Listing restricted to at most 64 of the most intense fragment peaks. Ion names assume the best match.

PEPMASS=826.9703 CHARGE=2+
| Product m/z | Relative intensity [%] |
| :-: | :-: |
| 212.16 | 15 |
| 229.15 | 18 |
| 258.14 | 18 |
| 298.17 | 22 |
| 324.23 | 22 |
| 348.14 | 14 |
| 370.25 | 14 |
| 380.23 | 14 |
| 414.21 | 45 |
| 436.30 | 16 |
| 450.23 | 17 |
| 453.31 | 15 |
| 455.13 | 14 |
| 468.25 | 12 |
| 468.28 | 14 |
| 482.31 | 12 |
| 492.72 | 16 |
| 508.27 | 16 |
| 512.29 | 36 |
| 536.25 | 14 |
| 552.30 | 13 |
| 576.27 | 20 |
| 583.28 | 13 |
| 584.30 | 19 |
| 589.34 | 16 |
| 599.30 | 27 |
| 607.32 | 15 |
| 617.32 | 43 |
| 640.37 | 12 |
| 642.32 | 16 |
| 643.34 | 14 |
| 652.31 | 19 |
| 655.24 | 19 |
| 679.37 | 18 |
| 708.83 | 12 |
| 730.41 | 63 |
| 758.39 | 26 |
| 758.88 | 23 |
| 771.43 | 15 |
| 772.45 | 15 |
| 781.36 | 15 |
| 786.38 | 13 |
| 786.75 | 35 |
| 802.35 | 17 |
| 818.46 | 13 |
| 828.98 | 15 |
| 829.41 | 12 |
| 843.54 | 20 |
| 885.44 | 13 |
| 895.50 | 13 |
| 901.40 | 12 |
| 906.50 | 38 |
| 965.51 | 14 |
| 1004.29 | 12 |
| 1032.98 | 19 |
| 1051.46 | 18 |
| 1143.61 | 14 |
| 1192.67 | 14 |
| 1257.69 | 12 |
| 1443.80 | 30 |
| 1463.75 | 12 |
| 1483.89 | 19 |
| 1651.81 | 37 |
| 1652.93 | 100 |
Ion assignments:
  617.32 y5
  730.41 y6
  1143.61 y9
  258.14 y2-NH3
  906.50 b8-NH3
  818.46 precursor-NH3++
  1652.93 precursor
Best hit: PISVLNWLLNDLQK 40%
Precursor neutral mass: 1651.926 Da

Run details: Source organism: Mus musculus. Conditions of this sample: material: sperm from caudal epididymis; time: 8 weeks old; multiplexed genotypes: Tmem232 knockout and wild type. Protein cleavage by trypsin. Data were collected on timsTOF Pro. The software merged each recognised isotope cluster into one peak at charge 1.